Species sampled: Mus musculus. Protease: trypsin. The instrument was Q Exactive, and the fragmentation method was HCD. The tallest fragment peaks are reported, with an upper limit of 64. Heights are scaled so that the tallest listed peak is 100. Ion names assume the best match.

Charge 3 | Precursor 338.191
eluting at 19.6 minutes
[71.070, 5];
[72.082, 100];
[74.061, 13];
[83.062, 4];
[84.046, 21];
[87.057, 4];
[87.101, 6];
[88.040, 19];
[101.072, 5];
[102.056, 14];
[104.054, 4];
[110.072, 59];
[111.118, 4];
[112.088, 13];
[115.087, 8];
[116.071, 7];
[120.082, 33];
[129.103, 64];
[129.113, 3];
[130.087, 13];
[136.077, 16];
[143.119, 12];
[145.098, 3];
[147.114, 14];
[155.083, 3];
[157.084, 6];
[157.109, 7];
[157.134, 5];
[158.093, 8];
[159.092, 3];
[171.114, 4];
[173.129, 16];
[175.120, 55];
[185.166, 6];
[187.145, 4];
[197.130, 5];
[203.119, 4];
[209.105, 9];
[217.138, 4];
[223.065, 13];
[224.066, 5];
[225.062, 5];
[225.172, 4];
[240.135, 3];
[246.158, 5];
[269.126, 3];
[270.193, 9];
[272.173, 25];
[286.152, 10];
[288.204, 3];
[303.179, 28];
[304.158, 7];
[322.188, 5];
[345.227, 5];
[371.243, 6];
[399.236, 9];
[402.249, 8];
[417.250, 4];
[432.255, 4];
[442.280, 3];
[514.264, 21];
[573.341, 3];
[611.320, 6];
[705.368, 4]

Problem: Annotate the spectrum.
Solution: 72.082 imm. V | 175.120 y1 | 303.179 y2 | 514.264 b4 | 84.046 imm. E-H2O | 88.040 imm. D | 102.056 imm. E | 112.088 imm. R-NH3 | 286.152 y2-NH3 | 270.193 b2 | 399.236 b3 | 402.249 y3 | 158.093 y1-NH3 | 157.109 y1-H2O | 611.320 b5 | 371.243 a3 | 101.072 imm. Q | 129.113 a1

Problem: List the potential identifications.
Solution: RLEDPVQR
Certainty: 0.99

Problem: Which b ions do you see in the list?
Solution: b2, b3, b4 and b5.